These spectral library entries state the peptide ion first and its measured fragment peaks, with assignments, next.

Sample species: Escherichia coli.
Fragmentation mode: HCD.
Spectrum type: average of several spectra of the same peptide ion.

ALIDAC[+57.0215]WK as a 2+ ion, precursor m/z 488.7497
69.070, 2% | 70.065, 37%
72.081, 18% | 74.060, 2%
84.045, 4% | 84.081, 17% (imm. K-NH3)
86.097, 100% (imm. L/I) | 102.055, 2%
104.053, 3% | 110.071, 7%
112.087, 2% | 115.087, 3%
116.071, 2% | 120.081, 12%
129.102, 28% (y1-H2O+) | 130.065, 2%
130.086, 6% (y1-NH3+) | 132.081, 3%
133.043, 9% (imm. C(cam)) | 136.076, 8%
141.102, 4% | 143.118, 2%
147.113, 10% (y1+) | 157.133, 37% (a2+)
158.092, 3% | 159.091, 12% (imm. W)
169.133, 2% | 170.060, 5%
171.113, 2% | 175.119, 11%
183.113, 2% | 183.149, 8%
185.092, 2% | 185.128, 10% (b2+)
187.087, 2% | 199.180, 4%
200.142, 2% | 201.123, 4% (internal ID-CO)
211.144, 4% | 213.087, 2%
215.139, 2% | 226.118, 3%
227.154, 2% | 229.118, 6% (internal ID)
231.113, 2% | 232.075, 3% (internal AC[+57.0215])
235.144, 3% | 255.149, 4%
260.197, 3% | 262.139, 2%
272.176, 5% | 288.171, 2%
300.155, 2% (internal IDA) | 316.165, 2% (y2-NH3+)
319.122, 3% | 333.191, 8% (y2+)
401.286, 2% | 493.222, 3% (y3+)
564.259, 5% (y4+) | 613.367, 2%
628.341, 2% | 676.388, 2%
679.286, 6% (y5+) | 792.369, 3% (y6+)
How sure: confident

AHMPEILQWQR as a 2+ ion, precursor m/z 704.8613
101.072, 3% (imm. Q) | 102.056, 2% (imm. E)
104.054, 3% (imm. M) | 110.072, 21% (imm. H)
118.838, 3% | 118.950, 2%
120.081, 10% | 129.103, 15%
130.087, 3% | 136.076, 7%
136.087, 4% | 138.067, 1%
143.118, 4% | 147.113, 5%
159.092, 5% (imm. W) | 164.083, 2%
166.062, 8% | 175.120, 9% (y1+)
181.109, 11% (a2+) | 183.150, 5%
192.078, 16% | 193.110, 3%
197.129, 3% | 199.108, 2% (internal PE-CO)
201.124, 4% | 209.104, 100% (b2+)
209.139, 8% | 215.139, 4%
226.119, 3% | 227.103, 4% (internal PE)
235.120, 4% | 241.113, 1% (internal HM-CO)
244.130, 6% | 269.107, 4% (internal HM)
297.103, 2% | 303.179, 1% (y2+)
322.135, 9% (b3-H2O+) | 340.145, 53% (b3+)
340.185, 4% (internal PEI) | 358.143, 1% (internal MPE)
489.259, 2% (y3+) | 535.296, 3% (y8++)
581.332, 1% (internal PEILQ) | 600.815, 2% (y9++)
617.318, 3% (y4+) | 687.365, 6%
687.847, 2% | 730.401, 5% (y5+)
843.487, 6% (y6+) | 972.530, 3% (y7+)
1052.558, 3% (y8-NH3+) | 1069.583, 87% (y8+)
1200.624, 26% (y9+)
How sure: confident

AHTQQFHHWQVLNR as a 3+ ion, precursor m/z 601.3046
129.103, 8% | 136.088, 9%
159.093, 5% (imm. W) | 164.083, 4%
166.062, 15% | 175.120, 13% (y1+)
181.110, 24% (a2+) | 192.078, 27%
209.105, 100% (b2+) | 230.115, 6% (internal TQ)
239.115, 5% (internal HT) | 248.116, 6%
272.137, 3% (y2-NH3+) | 285.136, 3% (internal FH)
289.164, 5% (y2+) | 292.142, 5% (b3-H2O+)
296.154, 4% (internal HW-CO) | 310.153, 10% (b3+)
324.148, 5% (internal HW) | 358.174, 5% (internal TQQ)
402.249, 8% (y3+) | 471.232, 3%
476.763, 26% (y7++) | 480.236, 4%
485.229, 4% (b8-H2O++) | 494.234, 4% (b8++)
501.318, 12% (y4+) | 505.241, 3% (internal TQQF)
545.293, 9% (y8++) | 566.276, 5% (b5+)
571.626, 18% | 573.341, 13%
577.630, 17% (y13+++) | 589.630, 8%
595.305, 25% (p-H2O+++) | 612.352, 4% (y5-NH3+)
614.308, 4% | 618.826, 5% (y9++)
629.378, 29% (y5+) | 651.305, 3% (b10++)
673.849, 5% | 674.346, 7% (y10-NH3++)
682.855, 5% (y10++) | 713.340, 5% (b6+)
737.881, 9% | 738.376, 18% (y11-NH3++)
746.886, 7% (y11++) | 751.369, 4%
761.353, 4% | 780.380, 4%
788.405, 12% (y12-H2O++) | 788.904, 13% (y12-NH3++)
797.411, 64% (y12++) | 802.404, 4%
815.460, 54% (y6+) | 822.405, 4% (a7+)
832.389, 7% (b7-H2O+) | 850.401, 8% (b7+)
952.518, 28% (y7+) | 1089.575, 10% (y8+)
1236.646, 6% (y9+)
How sure: confident

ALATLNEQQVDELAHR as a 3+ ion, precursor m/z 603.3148
120.081, 83% | 129.103, 26%
130.087, 13% | 136.076, 30%
147.113, 19% | 155.082, 18%
157.134, 100% (a2+) | 158.093, 10% (y1-NH3+)
159.092, 10% | 169.134, 32%
173.092, 35% | 175.119, 72% (y1+)
183.077, 11% | 185.128, 58% (b2+)
187.144, 35% | 197.129, 21%
200.140, 11% | 201.087, 19%
201.123, 20% | 209.140, 32%
215.139, 15% | 216.098, 10%
237.135, 16% | 240.098, 12%
244.093, 11% | 257.161, 12%
268.166, 14% | 286.141, 11%
302.151, 14% | 302.531, 10%
312.183, 11% (y2+) | 330.146, 18%
333.179, 12% | 358.210, 15%
383.217, 20% (y3+) | 390.145, 11%
404.214, 17% | 411.223, 10% (y7-H2O++)
439.255, 12% | 440.258, 31%
484.221, 11% | 488.319, 54%
496.300, 18% (y4+) | 502.234, 10%
503.282, 13% | 559.297, 35%
574.320, 32% | 585.330, 10%
586.322, 15% | 625.343, 28% (y5+)
659.350, 12% | 687.406, 18%
740.369, 46% (y6+) | 758.417, 13%
788.453, 27% | 810.419, 21%
839.440, 32% (y7+) | 859.479, 24%
860.468, 12% | 967.498, 25% (y8+)
969.487, 32% | 1043.549, 11%
1078.532, 10% (y9-NH3+) | 1095.560, 17% (y9+)
How sure: confident